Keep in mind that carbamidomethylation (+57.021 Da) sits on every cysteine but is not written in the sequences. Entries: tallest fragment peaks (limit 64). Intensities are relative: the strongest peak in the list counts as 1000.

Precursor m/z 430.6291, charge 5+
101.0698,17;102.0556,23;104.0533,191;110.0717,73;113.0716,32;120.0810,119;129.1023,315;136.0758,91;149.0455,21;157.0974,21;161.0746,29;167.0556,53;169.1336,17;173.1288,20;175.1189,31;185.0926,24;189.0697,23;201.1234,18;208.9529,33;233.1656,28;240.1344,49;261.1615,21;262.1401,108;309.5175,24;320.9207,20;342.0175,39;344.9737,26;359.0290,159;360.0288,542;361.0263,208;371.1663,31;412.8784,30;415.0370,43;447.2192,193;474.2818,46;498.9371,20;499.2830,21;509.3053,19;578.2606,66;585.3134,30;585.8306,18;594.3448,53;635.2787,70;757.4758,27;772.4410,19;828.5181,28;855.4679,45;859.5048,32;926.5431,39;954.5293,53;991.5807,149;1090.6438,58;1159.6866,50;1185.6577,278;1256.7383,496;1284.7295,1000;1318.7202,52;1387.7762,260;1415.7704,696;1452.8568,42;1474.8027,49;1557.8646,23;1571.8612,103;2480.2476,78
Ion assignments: 101.0698 = imm. Q; 104.0533 = imm. M; 110.0717 = imm. H; 157.0974 = a2; 161.0746 = int GM-CO; 173.1288 = int SI-CO; 185.0926 = b2; 189.0697 = int GM; 201.1234 = int SI; 262.1401 = y2; 447.2192 = y4; 578.2606 = y5; 635.2787 = y6; 1185.6577 = b11; 1256.7383 = a12; 1284.7295 = b12; 1387.7762 = a13; 1415.7704 = b13; 1571.8612 = b15
Peptide: PSIVGRPRHQGVMVGMGQKD [90%]
Mods: none | Molecular formula: C90H153N31O26S2 | Monoisotopic mass: 2148.1044 Da | Precursor error: +2.2 ppm | Share of listed intensity explained: 56% | Residues whose order the peaks leave open: P1-S2, I3-G11, G17-Q18, K19-D20

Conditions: Taxon: Mus musculus. Tissue homogenised in 6M guanidine HCl, proteins precipitated with 80% acetonitrile, HLB micro-elution SPE, reduction and alkylation; nano and normal flow LC-MS/MS on Ultimate 3000 with Q Exactive Plus, data-dependent acquisition, intact peptide search. Conditions of this sample: extract: 80% acetonitrile supernatant, HLB solid phase extraction, reduced and alkylated peptides. The peptides went into the measurement without being digested by a protease.